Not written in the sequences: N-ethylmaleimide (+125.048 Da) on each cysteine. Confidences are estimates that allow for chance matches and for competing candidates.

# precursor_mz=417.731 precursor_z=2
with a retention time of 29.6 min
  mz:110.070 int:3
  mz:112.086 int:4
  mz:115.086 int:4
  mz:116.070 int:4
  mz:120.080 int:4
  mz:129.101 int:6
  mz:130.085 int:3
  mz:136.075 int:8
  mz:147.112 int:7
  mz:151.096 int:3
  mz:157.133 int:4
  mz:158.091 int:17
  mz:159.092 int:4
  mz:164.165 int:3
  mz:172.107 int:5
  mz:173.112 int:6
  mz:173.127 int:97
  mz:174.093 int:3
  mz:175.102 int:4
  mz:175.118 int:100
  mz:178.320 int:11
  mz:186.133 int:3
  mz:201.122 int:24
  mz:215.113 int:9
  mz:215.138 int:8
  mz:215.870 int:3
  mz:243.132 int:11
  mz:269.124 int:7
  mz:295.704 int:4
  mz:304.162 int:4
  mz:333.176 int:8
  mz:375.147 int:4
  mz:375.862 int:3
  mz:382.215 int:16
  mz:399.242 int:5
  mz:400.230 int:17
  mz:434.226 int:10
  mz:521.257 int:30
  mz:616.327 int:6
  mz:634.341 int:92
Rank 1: SLLSTGEK - confident
Mods: none
Elemental formula: C35H63N9O14
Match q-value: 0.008
Order not fixed by the main ion series: S1-L2, G6-E7
Annotated peaks: 129.101 y1-H2O, 130.085 y1-NH3, 147.112 y1, 173.127 a2, 201.122 b2, 333.176 y3, 434.226 y4, 521.257 y5, 616.327 y6-H2O, 634.341 y6

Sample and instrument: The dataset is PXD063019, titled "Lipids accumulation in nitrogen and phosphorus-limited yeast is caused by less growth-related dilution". The study's record names Yarrowia lipolytica and Rhodotorula toruloides. Digestion enzyme: trypsin. Precursor fragmentation: HCD.